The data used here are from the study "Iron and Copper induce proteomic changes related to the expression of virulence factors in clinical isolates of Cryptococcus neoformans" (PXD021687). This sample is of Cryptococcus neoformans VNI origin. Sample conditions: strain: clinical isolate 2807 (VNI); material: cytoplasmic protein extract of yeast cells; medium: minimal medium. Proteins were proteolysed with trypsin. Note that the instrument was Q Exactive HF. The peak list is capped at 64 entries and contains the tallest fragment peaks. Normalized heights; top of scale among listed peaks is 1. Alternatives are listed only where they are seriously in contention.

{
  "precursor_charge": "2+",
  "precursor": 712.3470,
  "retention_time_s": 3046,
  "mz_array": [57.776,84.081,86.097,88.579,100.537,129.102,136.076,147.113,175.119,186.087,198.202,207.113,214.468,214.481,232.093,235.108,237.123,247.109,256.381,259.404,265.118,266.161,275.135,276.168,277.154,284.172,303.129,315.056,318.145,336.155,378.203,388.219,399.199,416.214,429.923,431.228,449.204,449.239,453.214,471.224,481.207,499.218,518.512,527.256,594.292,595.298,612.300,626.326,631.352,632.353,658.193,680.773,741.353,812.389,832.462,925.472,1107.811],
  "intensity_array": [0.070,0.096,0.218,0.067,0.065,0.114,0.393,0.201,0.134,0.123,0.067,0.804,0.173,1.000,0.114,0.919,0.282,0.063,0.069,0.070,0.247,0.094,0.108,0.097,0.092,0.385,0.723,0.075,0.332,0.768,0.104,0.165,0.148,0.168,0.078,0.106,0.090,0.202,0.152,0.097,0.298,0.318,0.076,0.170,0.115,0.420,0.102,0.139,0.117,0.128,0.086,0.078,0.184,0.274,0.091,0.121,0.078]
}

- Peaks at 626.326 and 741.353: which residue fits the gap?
  Gap: 115.027 | Match: aspartate (D) | Residue mass: 115.027

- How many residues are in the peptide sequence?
  Length: 12 residues.

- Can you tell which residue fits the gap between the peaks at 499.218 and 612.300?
  The distance between the peaks is 113.082, which fits the residue mass of leucine or isoleucine (L/I), 113.084.

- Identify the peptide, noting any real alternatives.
  1) AYTYLADVQDHK (high, 99%)

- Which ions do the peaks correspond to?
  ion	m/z
b2	235.108
a2	207.113
b3	336.155
y10++	595.298
Y immonium	136.076
y2	284.172
b3-H2O	318.145
b4	499.218
b4-H2O	481.207
internal YT-CO	237.123
y7	812.389
internal YT	265.118
L/I immonium	86.097
internal TYLA	449.239
y1	147.113
y6	741.353
y4	527.256
y3	399.199
y5	626.326
y8	925.472
b5-H2O	594.292
y1-H2O	129.102
internal TYL	378.203
b5	612.300
a4	471.224
K-NH3 immonium	84.081
y2-H2O	266.161
internal YL	277.154
internal YT-H2O	247.109
Likely interfering peptide: SSGAISSTVSQQLR (2+, m/z 710.87): y1 175.119, b3 232.093, b4 303.129, b5 416.214, y5 631.352